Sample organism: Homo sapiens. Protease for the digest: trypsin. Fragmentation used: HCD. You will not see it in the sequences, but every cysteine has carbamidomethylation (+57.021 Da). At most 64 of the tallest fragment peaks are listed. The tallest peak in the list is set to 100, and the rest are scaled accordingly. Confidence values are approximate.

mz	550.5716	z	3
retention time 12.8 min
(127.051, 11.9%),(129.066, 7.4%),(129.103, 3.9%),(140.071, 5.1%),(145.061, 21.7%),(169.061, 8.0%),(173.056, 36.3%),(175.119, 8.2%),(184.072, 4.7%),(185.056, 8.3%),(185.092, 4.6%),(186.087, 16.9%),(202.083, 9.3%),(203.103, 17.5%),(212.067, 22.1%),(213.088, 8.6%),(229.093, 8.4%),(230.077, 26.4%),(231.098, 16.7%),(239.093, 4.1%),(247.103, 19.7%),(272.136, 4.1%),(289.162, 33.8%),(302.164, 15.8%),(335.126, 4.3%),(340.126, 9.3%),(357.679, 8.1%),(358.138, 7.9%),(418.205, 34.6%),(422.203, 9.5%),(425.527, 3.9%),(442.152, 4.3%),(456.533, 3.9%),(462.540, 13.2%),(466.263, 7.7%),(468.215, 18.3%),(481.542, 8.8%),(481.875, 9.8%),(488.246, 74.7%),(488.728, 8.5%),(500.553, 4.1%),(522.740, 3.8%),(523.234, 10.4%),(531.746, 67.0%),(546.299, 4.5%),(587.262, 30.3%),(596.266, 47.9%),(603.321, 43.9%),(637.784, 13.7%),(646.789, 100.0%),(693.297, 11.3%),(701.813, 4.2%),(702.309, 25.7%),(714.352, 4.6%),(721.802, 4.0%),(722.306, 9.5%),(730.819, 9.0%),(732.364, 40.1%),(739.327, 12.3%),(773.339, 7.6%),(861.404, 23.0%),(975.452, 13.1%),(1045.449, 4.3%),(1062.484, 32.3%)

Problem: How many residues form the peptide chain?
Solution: Peptide length = 15 residues.

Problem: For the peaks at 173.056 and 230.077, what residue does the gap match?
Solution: The two peaks differ by 57.021; this matches glycine (G), residue mass 57.021.

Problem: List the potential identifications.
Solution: DGGQTESNEEGKENR 99%

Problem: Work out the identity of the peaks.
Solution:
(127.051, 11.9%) n/a,(129.066, 7.4%) n/a,(129.103, 3.9%) n/a,(140.071, 5.1%) n/a,(145.061, 21.7%) a2,(169.061, 8.0%) n/a,(173.056, 36.3%) b2,(175.119, 8.2%) y1,(184.072, 4.7%) n/a,(185.056, 8.3%) n/a,(185.092, 4.6%) n/a,(186.087, 16.9%) internal-GQ,(202.083, 9.3%) a3,(203.103, 17.5%) internal-TE-CO,(212.067, 22.1%) b3-H2O,(213.088, 8.6%) internal-TE-H2O,(229.093, 8.4%) n/a,(230.077, 26.4%) b3,(231.098, 16.7%) internal-TE,(239.093, 4.1%) n/a,(247.103, 19.7%) n/a,(272.136, 4.1%) y2-NH3,(289.162, 33.8%) y2,(302.164, 15.8%) y5 2+,(335.126, 4.3%) n/a,(340.126, 9.3%) b4-H2O,(357.679, 8.1%) y6-H2O 2+,(358.138, 7.9%) b4,(418.205, 34.6%) y3,(422.203, 9.5%) y7-H2O 2+,(425.527, 3.9%) n/a,(442.152, 4.3%) n/a,(456.533, 3.9%) n/a,(462.540, 13.2%) n/a,(466.263, 7.7%) n/a,(468.215, 18.3%) n/a,(481.542, 8.8%) n/a,(481.875, 9.8%) n/a,(488.246, 74.7%) n/a,(488.728, 8.5%) n/a,(500.553, 4.1%) n/a,(522.740, 3.8%) y9-H2O 2+,(523.234, 10.4%) y9-NH3 2+,(531.746, 67.0%) y9 2+,(546.299, 4.5%) y4,(587.262, 30.3%) y10-H2O 2+,(596.266, 47.9%) y10 2+,(603.321, 43.9%) y5,(637.784, 13.7%) y11-H2O 2+,(646.789, 100.0%) y11 2+,(693.297, 11.3%) n/a,(701.813, 4.2%) y12-H2O 2+,(702.309, 25.7%) y12-NH3 2+,(714.352, 4.6%) y6-H2O,(721.802, 4.0%) n/a,(722.306, 9.5%) n/a,(730.819, 9.0%) y13-NH3 2+,(732.364, 40.1%) y6,(739.327, 12.3%) y13 2+,(773.339, 7.6%) n/a,(861.404, 23.0%) y7,(975.452, 13.1%) y8,(1045.449, 4.3%) y9-NH3,(1062.484, 32.3%) y9

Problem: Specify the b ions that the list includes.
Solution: b2, b3 and b4.

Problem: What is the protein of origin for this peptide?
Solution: Ubiquitin-associated protein 2-like (UBAP2L, Q14157), residues 110 to 124.